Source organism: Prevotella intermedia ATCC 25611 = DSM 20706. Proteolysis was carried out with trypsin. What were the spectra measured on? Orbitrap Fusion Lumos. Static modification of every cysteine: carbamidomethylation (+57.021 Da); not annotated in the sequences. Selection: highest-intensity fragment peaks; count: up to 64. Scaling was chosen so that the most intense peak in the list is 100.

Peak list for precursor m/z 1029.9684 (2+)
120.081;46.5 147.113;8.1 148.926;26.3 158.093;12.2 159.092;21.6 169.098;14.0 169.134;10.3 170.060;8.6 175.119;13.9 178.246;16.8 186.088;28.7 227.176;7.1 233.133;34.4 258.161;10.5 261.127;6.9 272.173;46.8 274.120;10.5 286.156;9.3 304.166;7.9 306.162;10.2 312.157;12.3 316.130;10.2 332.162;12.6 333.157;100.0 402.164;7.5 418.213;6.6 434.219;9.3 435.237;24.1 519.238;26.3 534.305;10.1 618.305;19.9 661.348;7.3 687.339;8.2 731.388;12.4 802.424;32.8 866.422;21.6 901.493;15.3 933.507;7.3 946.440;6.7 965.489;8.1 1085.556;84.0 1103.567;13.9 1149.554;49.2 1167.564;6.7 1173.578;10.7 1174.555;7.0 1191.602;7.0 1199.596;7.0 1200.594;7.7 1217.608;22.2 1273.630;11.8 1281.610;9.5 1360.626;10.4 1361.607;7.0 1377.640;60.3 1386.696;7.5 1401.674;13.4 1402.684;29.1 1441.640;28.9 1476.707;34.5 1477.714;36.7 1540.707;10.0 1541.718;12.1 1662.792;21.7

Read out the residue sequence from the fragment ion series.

A neutral mass of 2057.922 Da follows from the precursor at m/z 1029.9684 with charge 2+.

For the y series, read from the C-terminus and start from water plus a proton (19.018):
y1 175.119: +156.101 = R
y2 272.173: +97.054 = P
y3 435.237: +163.064 = Y
y4 534.305: +99.068 = V
y 866.422: +332.117 = a gap, left open
y 965.489: +99.067 = V
y 1167.564: +202.075 = a gap that could be A + M, or D + S
y 1281.610: +114.046 = N
y 1441.640: +160.030 = C(+57.02)
y 1540.707: +99.067 = V
Intact peptide (MH+) less the final y ion: 518.22 = a gap, left open

b series, N-terminal residue first, counted from a proton (1.007):
b2 186.088: +185.081 = a gap that could be A + N, or G + Q
b3 333.157: +147.069 = F
b4 519.238: +186.081 = W
b5 618.305: +99.067 = V

Sequence with mass gaps: (185.081 Da)FWVCN(202.075 Da)V(332.117 Da)VYPR.

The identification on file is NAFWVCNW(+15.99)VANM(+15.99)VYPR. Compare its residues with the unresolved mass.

The gap of 185.081 is NA, calculated 185.080.
The gap of 202.075 is W(+15.99), calculated 202.074.
The gap of 332.117 is ANM(+15.99), calculated 332.115.
Calculated mass 2057.924 Da; observed 2057.922 Da.

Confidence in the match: fairly high, 90%
Assignments: {"120.081": "imm. F", "158.093": "a2", "159.092": "imm. W", "175.119": "y1", "186.088": "b2", "272.173": "y2", "316.130": "b3-NH3", "333.157": "b3", "418.213": "y3-NH3", "435.237": "y3", "519.238": "b4", "534.305": "y4", "618.305": "b5", "731.388": "y6-CH4SO", "802.424": "y7-CH4SO", "866.422": "y7", "901.493": "y8-CH4SO", "965.489": "y8", "1103.567": "y9-CH4SO", "1167.564": "y9", "1217.608": "y10-CH4SO", "1281.610": "y10", "1377.640": "y11-CH4SO", "1441.640": "y11", "1476.707": "y12-CH4SO", "1477.714": "y12-CH4SO isotope", "1540.707": "y12", "1541.718": "y12 isotope", "1662.792": "y13-CH4SO"}